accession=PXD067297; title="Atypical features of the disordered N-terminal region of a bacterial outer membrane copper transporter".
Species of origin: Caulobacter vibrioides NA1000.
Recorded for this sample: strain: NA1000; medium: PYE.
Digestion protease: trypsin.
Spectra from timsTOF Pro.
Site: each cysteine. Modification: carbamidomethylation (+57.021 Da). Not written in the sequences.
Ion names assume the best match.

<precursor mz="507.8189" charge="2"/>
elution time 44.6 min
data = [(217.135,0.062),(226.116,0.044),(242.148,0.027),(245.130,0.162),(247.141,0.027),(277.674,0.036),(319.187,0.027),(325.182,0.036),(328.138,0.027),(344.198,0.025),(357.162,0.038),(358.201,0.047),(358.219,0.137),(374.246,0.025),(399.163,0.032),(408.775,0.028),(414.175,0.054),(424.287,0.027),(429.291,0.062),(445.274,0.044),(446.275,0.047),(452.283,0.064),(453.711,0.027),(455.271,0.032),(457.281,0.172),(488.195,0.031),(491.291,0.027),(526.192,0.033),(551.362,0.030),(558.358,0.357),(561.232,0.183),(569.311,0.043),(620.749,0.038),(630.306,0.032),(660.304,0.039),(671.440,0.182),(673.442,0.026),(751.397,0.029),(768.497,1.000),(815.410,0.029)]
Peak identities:
374.246: y4
445.274: y5 +A
558.358: y6 +L
671.440: y7 +L
768.497: y8 +P
247.141: b2 +FV
344.198: b3 +P
457.281: b4 +L
242.148: int(LAG)
452.283: int(PLLAG)
Best hit: FVPLLAGVAK [very high]
Elemental formula: C50H83N11O11; Explained intensity: 57%; Backbone bonds with an ion: 5 of 9; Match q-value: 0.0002; Species: Caulobacter vibrioides; Precursor neutral mass: 1013.623 Da; Stretches of unproven order: F1-V2, G7-K10